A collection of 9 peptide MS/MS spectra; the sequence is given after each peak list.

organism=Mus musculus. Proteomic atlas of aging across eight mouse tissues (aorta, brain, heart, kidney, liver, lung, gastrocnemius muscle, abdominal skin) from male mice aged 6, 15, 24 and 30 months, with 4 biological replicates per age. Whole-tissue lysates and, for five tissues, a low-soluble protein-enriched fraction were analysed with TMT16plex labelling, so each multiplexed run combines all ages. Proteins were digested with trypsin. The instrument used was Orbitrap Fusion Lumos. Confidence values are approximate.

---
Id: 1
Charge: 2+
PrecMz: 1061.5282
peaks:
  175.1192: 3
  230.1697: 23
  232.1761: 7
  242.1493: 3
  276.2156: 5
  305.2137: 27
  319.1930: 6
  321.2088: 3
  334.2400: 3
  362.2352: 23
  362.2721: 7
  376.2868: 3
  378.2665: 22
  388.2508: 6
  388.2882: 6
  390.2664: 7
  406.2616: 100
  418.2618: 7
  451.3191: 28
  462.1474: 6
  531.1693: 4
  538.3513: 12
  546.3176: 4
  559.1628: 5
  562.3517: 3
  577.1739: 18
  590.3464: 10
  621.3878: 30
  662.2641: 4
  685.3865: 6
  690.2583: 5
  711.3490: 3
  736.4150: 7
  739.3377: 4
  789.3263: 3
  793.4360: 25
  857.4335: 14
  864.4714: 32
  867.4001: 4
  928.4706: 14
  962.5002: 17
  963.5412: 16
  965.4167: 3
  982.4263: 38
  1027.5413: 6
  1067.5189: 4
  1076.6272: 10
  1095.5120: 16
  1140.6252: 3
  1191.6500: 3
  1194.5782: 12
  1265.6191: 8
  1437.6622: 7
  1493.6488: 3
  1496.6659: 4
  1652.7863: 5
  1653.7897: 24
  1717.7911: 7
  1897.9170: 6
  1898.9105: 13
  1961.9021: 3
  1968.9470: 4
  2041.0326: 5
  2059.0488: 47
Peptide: [+304.2071]-TPSC[+45.9877]QDIVAGDM[+15.9949]SK[+304.2071]
Confidence: fairly confident, 90%
Explained peaks:
305.21: intact tag
378.27: a(1)+
406.26: b(1)+
451.32: y(1)+
462.15: internal PSC[+45.9877]Q
538.35: y(2)+
562.35: a(3)+
577.17: internal PSC[+45.9877]QD
590.35: b(3)+
621.39: y(3)-CH4SO+
685.39: y(3)+
690.26: internal PSC[+45.9877]QDI
711.35: a(4)+
736.42: y(4)-CH4SO+
739.34: b(4)+
793.44: y(5)-CH4SO+
857.43: y(5)+
864.47: y(6)-CH4SO+
867.40: b(5)+
928.47: y(6)+
963.54: y(7)-CH4SO+
982.43: b(6)+
1027.54: y(7)+
1067.52: a(7)+
1076.63: y(8)-CH4SO+
1095.51: b(7)+
1140.63: y(8)+
1191.65: y(9)-CH4SO+
1194.58: b(8)+
1265.62: b(9)+
1437.66: b(11)+
1652.79: y(13)-CH4SO+

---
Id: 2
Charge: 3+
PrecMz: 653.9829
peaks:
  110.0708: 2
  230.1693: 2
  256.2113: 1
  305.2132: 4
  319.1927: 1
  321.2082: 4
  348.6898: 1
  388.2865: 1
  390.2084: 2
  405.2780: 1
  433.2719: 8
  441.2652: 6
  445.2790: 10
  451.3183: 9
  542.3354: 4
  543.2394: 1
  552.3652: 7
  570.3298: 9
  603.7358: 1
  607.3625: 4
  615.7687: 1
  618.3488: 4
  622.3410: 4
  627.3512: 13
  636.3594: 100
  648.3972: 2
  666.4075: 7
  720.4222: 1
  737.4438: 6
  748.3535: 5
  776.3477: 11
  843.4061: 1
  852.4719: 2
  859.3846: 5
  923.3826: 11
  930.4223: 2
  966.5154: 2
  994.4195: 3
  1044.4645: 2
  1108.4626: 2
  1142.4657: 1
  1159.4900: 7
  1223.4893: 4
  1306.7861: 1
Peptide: [+304.2071]-QHGC[+45.9877]M[+15.9949]ANDANTK[+304.2071]
Confidence: fairly confident, 90%
Explained peaks:
110.07: H immonium
305.21: intact tag
405.28: a(1)+
433.27: b(1)+
451.32: y(1)+
542.34: a(2)+
552.37: y(2)+
570.33: b(2)+
603.74: b(8)-NH3++
627.35: b(3)+
648.40: y(3)-H2O+
666.41: y(3)+
720.42: y(4)-NH3+
737.44: y(4)+
748.35: a(4)+
776.35: b(4)+
852.47: y(5)+
859.38: b(5)-CH4SO+
923.38: b(5)+
930.42: b(6)-CH4SO+
966.52: y(6)+
994.42: b(6)+
1044.46: b(7)-CH4SO+
1108.46: b(7)+
1159.49: b(8)-CH4SO+
1223.49: b(8)+

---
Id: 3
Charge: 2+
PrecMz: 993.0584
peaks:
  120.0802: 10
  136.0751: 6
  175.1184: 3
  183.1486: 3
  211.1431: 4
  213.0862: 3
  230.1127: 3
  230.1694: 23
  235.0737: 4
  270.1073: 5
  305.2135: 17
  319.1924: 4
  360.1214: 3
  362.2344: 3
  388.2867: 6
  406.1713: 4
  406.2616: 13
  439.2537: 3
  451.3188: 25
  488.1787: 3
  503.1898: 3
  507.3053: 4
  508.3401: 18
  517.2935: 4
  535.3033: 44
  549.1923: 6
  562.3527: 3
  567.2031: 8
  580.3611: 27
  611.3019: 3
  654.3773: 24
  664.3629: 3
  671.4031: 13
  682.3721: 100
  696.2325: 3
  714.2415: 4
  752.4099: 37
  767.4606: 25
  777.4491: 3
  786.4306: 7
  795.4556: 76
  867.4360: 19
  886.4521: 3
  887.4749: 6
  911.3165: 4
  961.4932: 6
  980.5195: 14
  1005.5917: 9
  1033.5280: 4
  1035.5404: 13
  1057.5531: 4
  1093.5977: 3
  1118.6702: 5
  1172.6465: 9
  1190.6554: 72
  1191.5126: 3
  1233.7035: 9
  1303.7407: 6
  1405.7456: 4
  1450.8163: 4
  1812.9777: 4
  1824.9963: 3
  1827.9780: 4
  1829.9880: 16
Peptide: (tmtpro)-TEFIPLLDGDEK(tmtpro)
Confidence: confident, 99%
Theoretical neutral mass: 1984.1014 Da | Error: +0.4 ppm | Matched intensity: 74%
Explained peaks:
120.08: F immonium
183.15: internal IP-CO
211.14: internal IP
305.21: intact tag
406.26: b(1)+
439.25: internal PLLD
451.32: y(1)+
507.31: a(2)+
517.29: b(2)-H2O+
535.30: b(2)+
562.35: y(2)-H2O+
580.36: y(2)+
611.30: internal PLLDGD
654.38: a(3)+
664.36: b(3)-H2O+
682.37: b(3)+
752.41: y(4)+
767.46: a(4)+
777.45: b(4)-H2O+
795.46: b(4)+
867.44: y(5)+
980.52: y(6)+
1005.59: b(6)+
1093.60: y(7)+
1118.67: b(7)+
1172.65: y(8)-H2O+
1190.66: y(8)+
1233.70: b(8)+
1303.74: y(9)+
1405.75: b(10)+
1450.82: y(10)+

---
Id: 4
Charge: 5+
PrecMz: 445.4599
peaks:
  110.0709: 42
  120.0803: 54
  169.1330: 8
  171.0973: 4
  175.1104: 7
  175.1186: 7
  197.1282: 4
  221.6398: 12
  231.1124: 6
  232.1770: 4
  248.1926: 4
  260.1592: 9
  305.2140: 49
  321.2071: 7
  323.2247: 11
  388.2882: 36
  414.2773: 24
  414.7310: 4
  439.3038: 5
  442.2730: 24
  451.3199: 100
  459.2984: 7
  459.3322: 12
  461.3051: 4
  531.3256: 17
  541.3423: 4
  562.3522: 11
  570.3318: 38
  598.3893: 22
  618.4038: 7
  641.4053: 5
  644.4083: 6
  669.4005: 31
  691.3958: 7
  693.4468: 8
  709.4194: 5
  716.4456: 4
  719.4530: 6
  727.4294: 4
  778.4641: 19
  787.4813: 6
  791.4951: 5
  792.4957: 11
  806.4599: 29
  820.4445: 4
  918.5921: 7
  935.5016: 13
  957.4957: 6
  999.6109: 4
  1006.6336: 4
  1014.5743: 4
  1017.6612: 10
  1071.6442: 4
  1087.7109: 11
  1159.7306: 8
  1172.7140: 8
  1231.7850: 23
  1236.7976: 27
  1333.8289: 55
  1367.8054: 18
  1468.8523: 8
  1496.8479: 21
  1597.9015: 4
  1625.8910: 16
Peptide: (tmtpro)-HQVHEK(tmtpro)EEFK(tmtpro)
Confidence: confident, 99%
Theoretical neutral mass: 2222.2629 Da | Error: +0.1 ppm | Matched intensity: 59%
Explained peaks:
110.07: H immonium
120.08: F immonium
221.64: b(1)++
305.21: intact tag
414.28: a(1)+
442.27: b(1)+
451.32: y(1)+
562.35: internal EK(tmtpro)
570.33: b(2)+
598.39: y(2)+
641.41: a(3)+
669.40: b(3)+
691.40: internal EK(tmtpro)E
709.42: y(6)++
727.43: y(3)+
778.46: a(4)+
806.46: b(4)+
935.50: b(5)+
1367.81: b(6)+
1468.85: a(7)+
1496.85: b(7)+
1597.90: a(8)+
1625.89: b(8)+

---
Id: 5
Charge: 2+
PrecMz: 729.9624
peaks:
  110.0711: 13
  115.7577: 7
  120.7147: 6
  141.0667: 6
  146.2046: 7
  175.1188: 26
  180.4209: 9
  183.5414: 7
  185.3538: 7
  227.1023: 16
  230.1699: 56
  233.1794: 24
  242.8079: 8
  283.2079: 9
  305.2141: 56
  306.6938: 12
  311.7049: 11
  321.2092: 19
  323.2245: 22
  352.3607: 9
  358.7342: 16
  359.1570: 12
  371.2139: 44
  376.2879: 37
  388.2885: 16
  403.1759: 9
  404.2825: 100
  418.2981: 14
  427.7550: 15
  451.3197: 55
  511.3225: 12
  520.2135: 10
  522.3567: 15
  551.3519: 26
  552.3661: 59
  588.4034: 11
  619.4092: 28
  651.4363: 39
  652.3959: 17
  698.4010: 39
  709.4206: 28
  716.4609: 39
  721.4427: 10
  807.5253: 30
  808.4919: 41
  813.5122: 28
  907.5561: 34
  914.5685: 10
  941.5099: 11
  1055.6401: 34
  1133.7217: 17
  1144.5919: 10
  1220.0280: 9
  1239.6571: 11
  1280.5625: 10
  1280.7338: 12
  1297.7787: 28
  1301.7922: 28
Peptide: (tmtpro)-VFTGVVTK(tmtpro)
Confidence: confident, 99%
Theoretical neutral mass: 1457.9103 Da | Error: -0.0 ppm | Matched intensity: 44%
Explained peaks:
305.21: intact tag
376.29: a(1)+
404.28: b(1)+
451.32: y(1)+
551.35: b(2)+
552.37: y(2)+
651.44: y(3)+
652.40: b(3)+
709.42: b(4)+
721.44: parent-NH3++
807.53: y(5)+
808.49: b(5)+
907.56: b(6)+
1055.64: y(7)+

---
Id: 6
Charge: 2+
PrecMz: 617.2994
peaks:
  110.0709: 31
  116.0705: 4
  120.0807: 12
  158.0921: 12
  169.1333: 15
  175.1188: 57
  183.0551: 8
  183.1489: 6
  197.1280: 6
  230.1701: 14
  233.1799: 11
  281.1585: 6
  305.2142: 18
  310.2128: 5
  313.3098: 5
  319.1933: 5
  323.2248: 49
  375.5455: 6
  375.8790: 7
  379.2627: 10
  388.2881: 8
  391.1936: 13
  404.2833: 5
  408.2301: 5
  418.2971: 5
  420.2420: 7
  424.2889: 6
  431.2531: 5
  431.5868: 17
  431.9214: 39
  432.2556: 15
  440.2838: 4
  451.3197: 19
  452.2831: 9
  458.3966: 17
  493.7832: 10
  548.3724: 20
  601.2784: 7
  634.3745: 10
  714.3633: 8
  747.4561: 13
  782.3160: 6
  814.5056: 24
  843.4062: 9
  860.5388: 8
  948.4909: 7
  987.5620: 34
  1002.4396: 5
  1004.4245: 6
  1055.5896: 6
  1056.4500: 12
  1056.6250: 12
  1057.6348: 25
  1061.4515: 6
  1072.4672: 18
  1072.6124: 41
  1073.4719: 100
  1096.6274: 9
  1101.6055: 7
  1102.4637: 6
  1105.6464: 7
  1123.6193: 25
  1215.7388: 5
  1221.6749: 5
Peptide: [+304.2071]-FC[+45.9877]LESER
Confidence: fairly confident, 90%
Explained peaks:
120.08: F immonium
158.09: y(1)-NH3+
175.12: y(1)+
305.21: intact tag
391.19: y(3)+
424.29: a(1)+
452.28: b(1)+
601.28: b(2)+
714.36: b(3)+
782.32: y(6)+
843.41: b(4)+

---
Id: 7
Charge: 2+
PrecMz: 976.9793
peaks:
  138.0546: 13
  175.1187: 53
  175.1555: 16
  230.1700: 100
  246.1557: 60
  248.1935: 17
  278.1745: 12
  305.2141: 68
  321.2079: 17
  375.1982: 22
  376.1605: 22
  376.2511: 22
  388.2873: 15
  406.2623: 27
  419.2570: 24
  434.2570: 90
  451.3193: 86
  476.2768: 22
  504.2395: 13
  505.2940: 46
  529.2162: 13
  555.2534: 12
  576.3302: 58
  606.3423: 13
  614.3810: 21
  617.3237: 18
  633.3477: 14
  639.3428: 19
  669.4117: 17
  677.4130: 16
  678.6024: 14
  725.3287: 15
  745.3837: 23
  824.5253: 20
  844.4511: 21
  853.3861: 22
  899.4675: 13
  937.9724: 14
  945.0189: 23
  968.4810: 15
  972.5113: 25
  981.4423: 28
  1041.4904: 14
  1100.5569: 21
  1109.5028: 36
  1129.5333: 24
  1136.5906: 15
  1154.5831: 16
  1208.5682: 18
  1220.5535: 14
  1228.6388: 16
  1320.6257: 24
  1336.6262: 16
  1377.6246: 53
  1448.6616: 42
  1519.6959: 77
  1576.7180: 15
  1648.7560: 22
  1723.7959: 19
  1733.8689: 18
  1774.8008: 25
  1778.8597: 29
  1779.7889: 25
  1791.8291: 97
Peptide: [+304.2071]-EAAC[+45.9877]QQQVQIEEAR
Confidence: fairly confident, 90%
Explained peaks:
175.12: y(1)+
246.16: y(2)+
305.21: intact tag
375.20: y(3)+
406.26: a(1)+
434.26: b(1)+
504.24: y(4)+
505.29: b(2)+
576.33: b(3)+
617.32: y(5)+
725.33: b(4)+
745.38: y(6)+
844.45: y(7)+
853.39: b(5)+
972.51: y(8)+
981.44: b(6)+
1109.50: b(7)+
1208.57: b(8)+
1336.63: b(9)+
1377.62: y(11)+
1448.66: y(12)+
1519.70: y(13)+

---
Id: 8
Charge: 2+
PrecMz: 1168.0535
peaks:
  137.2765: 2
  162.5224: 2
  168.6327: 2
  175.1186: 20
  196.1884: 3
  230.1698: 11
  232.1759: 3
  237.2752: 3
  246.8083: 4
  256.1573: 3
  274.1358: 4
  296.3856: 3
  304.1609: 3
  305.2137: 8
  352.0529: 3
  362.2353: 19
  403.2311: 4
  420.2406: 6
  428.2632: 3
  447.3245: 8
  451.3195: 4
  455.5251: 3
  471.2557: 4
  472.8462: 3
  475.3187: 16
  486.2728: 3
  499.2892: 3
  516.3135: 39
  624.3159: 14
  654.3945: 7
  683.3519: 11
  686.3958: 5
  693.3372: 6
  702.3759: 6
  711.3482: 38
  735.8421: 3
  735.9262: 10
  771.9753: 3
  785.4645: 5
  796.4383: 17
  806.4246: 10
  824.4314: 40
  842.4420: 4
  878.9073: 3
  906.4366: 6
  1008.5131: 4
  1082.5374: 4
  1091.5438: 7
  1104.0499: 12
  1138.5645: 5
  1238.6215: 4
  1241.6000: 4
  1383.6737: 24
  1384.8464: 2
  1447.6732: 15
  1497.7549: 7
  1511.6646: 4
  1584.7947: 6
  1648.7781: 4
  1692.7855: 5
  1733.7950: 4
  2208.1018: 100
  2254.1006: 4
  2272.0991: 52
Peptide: [+304.2071]-GLC[+45.9877]SLPSETTM[+15.9949]M[+15.9949]ADIVER
Confidence: fairly confident, 90%
Explained peaks:
175.12: y(1)+
304.16: y(2)+
305.21: intact tag
362.24: b(1)+
403.23: y(3)+
447.32: a(2)+
475.32: b(2)+
499.29: y(4)-NH3+
516.31: y(4)+
624.32: b(3)+
683.35: a(4)+
693.34: b(4)-H2O+
702.38: y(6)+
711.35: b(4)+
796.44: a(5)+
806.42: b(5)-H2O+
824.43: b(5)+
1008.51: b(7)+
1447.67: y(13)-CH4SO+
1511.66: y(13)+

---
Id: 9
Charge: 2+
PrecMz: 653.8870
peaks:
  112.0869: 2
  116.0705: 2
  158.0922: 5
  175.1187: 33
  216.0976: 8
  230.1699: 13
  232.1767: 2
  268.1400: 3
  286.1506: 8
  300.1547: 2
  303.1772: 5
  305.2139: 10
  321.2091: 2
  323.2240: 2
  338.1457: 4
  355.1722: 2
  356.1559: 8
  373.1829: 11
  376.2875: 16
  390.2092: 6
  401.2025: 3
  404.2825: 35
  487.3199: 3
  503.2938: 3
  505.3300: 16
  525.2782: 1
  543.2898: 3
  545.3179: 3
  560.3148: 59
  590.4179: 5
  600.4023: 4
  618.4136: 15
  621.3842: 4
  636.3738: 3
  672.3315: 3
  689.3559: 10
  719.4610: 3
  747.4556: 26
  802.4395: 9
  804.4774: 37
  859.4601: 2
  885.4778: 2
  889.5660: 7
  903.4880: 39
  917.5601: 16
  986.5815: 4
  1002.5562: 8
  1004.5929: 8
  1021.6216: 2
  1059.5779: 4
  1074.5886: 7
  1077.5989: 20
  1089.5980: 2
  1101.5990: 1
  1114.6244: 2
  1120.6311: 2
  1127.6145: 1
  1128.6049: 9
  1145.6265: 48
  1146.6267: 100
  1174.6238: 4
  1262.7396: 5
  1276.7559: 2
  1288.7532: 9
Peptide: (tmtpro)-VTIEGLSQR
Confidence: confident, 99%
Theoretical neutral mass: 1305.7577 Da | Error: +1.3 ppm | Matched intensity: 60%
Explained peaks:
112.09: R-NH3 immonium
158.09: y(1)-NH3+
175.12: y(1)+
216.10: internal SQ
286.15: y(2)-NH3+
300.15: internal IEG
303.18: y(2)+
305.21: intact tag
373.18: y(3)-NH3+
376.29: a(1)+
390.21: y(3)+
401.20: internal TIEG
404.28: b(1)+
487.32: b(2)-H2O+
503.29: y(4)+
505.33: b(2)+
543.29: y(5)-NH3+
560.31: y(5)+
590.42: a(3)+
600.40: b(3)-H2O+
618.41: b(3)+
672.33: y(6)-NH3+
689.36: y(6)+
719.46: a(4)+
747.46: b(4)+
802.44: y(7)+
804.48: b(5)+
885.48: y(8)-H2O+
889.57: a(6)+
903.49: y(8)+
917.56: b(6)+
986.58: b(7)-H2O+
1004.59: b(7)+